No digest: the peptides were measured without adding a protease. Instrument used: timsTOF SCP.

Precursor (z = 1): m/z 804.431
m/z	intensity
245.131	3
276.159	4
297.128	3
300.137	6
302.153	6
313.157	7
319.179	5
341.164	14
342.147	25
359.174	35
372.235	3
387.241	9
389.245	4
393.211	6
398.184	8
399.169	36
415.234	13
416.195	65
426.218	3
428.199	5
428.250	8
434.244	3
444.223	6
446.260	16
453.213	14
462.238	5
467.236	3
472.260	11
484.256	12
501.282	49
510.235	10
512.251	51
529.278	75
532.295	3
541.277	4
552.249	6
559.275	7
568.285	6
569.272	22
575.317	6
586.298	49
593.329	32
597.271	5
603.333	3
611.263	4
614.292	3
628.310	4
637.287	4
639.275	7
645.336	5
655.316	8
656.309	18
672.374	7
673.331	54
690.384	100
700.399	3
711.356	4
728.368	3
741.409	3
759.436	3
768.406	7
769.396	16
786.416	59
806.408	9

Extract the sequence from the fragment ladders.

The precursor is at m/z 804.431, its charge is 1+, and its neutral mass is 803.424 Da.

y series | from C-terminus | start H2O + H+ (19.018):
y ion 276.159: +257.141 = a gap, perhaps E + K, or R + T
y ion 389.245: +113.086 = L/I
y ion 446.260: +57.015 = G
y ion 593.329: +147.069 = F
y ion 690.384: +97.055 = P
Intact peptide (MH+) less the final y ion: 114.05 = N

The b ions, taken from the N-terminus, build up from a proton (1.007):
b ion 359.174: +358.167 = a gap, left open
b ion 416.195: +57.021 = G
b ion 529.278: +113.083 = L/I
b ion 586.298: +57.020 = G
b ion 673.331: +87.033 = S
MH+ less water exceeds the last b ion by 113.09, corresponding to L/I

The matched peptide is NPFGLGSL, calculated mass 803.418 Da. Caveat: nothing in these steps tells L from I.

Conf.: 99%
Fragment annotation:
ion	m/z
y3+	276.16
y4+	389.25
y5+	446.26
y6+	593.33
y7+	690.38
b3+	359.17
b4+	416.20
b5+	529.28
b6+	586.30
b7+	673.33
y5-H2O+	428.25
y6-H2O+	575.32
y7-H2O+	672.37
b4-H2O+	398.18
b4-NH3+	399.17
b5-NH3+	512.25
b6-H2O+	568.29
b6-NH3+	569.27
b7-H2O+	655.32
b7-NH3+	656.31
a5+	501.28
a7+	645.34
precursor-H2O+	786.42
int(PF)	245.13
int(PFG)	302.15
int(PFGL)	415.23
int(PFGLG)	472.26